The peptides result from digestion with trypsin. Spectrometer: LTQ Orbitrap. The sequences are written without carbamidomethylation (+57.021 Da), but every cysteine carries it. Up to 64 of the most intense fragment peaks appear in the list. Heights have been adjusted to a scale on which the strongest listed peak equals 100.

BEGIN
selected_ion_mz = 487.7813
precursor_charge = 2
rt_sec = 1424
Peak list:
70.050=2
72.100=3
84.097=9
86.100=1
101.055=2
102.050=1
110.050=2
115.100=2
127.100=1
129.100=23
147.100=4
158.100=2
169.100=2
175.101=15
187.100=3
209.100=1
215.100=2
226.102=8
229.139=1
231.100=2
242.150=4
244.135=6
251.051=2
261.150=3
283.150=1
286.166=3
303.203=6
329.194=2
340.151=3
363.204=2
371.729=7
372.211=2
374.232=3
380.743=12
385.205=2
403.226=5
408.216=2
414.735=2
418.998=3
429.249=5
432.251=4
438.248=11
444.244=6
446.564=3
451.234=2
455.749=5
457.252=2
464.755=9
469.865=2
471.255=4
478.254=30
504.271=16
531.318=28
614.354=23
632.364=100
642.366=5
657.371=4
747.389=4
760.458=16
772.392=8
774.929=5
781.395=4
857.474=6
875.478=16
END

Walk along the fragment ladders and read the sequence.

Since the precursor at m/z 487.7813 has charge 2+, its neutral mass is 973.548 Da.

Beginning at water plus a proton (19.018), read the y ions from the C-terminus:
y 432.251: +413.233 = an unresolved gap
y 531.318: +99.067 = V
y 632.364: +101.046 = T
y 760.458: +128.094 = K
y 875.478: +115.020 = D
Intact peptide (MH+) less the final y ion: 99.08 = V

Here is the b series, read from the N-terminus and starting from a proton (1.007):
b2 215.100: +214.093 = perhaps D + V (order unknown)
b4 444.244: +229.144 = perhaps K + T (order unknown)

Combined: VDKTV{413.233}. These steps give only the mass of each gap.

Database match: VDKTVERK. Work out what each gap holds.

413.233 Da is ERK, whose residues add up to 413.239.
Calculated mass 973.556 Da; observed 973.548 Da.

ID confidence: very strong, 99%
Fragment matches:
129.100: y1-H2O
215.100: b2
371.729: y6-H2O^2
414.735: b7^2
429.249: y7-H2O^2
432.251: y3
438.248: y7^2
444.244: b4
531.318: y4
614.354: y5-H2O
632.364: y5
760.458: y6
857.474: y7-H2O
875.478: y7